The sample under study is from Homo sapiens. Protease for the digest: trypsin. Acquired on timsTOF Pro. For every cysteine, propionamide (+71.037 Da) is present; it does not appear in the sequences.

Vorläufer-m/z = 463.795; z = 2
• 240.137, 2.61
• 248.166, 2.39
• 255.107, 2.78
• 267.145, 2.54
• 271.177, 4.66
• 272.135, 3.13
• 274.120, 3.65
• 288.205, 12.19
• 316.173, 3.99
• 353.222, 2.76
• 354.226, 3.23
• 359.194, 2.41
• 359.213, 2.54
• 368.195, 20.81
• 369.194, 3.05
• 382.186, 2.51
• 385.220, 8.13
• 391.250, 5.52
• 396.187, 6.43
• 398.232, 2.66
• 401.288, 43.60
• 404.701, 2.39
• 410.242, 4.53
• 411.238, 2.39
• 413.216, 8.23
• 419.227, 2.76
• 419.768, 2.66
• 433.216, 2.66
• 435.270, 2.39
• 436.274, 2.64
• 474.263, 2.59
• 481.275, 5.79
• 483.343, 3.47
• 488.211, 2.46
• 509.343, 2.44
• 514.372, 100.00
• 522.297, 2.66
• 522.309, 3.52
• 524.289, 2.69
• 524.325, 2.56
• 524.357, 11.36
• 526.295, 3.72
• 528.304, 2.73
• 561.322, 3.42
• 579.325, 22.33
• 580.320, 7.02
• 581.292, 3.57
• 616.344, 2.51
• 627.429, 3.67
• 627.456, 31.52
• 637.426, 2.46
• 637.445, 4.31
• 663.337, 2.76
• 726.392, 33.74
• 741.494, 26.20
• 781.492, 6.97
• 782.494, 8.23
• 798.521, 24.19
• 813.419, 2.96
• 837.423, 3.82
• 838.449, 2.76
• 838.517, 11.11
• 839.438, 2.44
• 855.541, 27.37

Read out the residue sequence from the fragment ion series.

Precursor m/z 463.795, charge 2+, neutral mass 925.575 Da.

y-ion ladder, read starting at the C-terminus, from H2O plus a proton (19.018):
y2 288.205: +269.187 = a gap consistent with L/I + R
y3 401.288: +113.083 = L/I
y4 514.372: +113.084 = L/I
y5 627.456: +113.084 = L/I
y6 741.494: +114.038 = N
y7 798.521: +57.027 = G
y8 855.541: +57.020 = G
Step from the last y ion to MH+: 71.04 = A

The b ions, taken from the N-terminus, build up from a proton (1.007):
b(n) 413.216: +412.209 = an unresolved gap
b(n) 526.295: +113.079 = L/I
Subtract the last b ion from the whole peptide (MH+, less water): 382.28 = an unresolved gap

Together the steps give AGGNLLL<269.187>, with each open stretch written as its mass. Read L as L or I.

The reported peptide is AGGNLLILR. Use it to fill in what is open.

LR accounts for the 269.187 gap (calc. 269.185).
Total: 925.571 Da calculated, 925.575 Da from the precursor.

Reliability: 0.99
Peak labels: 271.177 = y2-NH3 | 288.205 = y2 | 385.220 = a5 | 391.250 = y7-NH3²⁺ | 396.187 = b5-NH3 | 401.288 = y3 | 413.216 = b5 | 514.372 = y4 | 526.295 = b6 | 627.456 = y5 | 741.494 = y6 | 781.492 = y7-NH3 | 798.521 = y7 | 838.517 = y8-NH3 | 855.541 = y8